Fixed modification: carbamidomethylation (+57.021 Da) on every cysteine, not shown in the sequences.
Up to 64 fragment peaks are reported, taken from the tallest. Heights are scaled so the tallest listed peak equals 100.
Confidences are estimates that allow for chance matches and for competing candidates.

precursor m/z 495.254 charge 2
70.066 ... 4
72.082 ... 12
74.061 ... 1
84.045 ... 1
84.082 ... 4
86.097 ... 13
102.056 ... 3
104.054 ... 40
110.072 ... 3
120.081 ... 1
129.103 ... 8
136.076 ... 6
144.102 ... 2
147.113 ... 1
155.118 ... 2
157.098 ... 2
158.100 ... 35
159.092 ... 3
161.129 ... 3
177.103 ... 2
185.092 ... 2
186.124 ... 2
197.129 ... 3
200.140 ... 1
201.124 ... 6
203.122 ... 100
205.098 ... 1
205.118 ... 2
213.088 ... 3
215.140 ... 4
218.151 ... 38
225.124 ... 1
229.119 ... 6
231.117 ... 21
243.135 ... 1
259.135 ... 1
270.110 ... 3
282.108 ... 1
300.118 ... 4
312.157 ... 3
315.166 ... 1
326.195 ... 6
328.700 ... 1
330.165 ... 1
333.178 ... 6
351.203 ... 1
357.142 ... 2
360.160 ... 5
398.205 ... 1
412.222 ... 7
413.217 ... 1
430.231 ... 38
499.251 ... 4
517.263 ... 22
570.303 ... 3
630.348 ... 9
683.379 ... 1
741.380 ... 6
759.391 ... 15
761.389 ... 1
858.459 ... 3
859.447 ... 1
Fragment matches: none
Peptide: no peptide assigned
Precursor neutral mass: 988.493 Da

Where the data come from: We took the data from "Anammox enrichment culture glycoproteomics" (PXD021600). The study's record names Candidatus Kuenenia stuttgartensis and Candidatus Brocadia sapporoensis. Digestion protease: trypsin. The fragmentation method was HCD, and the measurements were made on Q Exactive.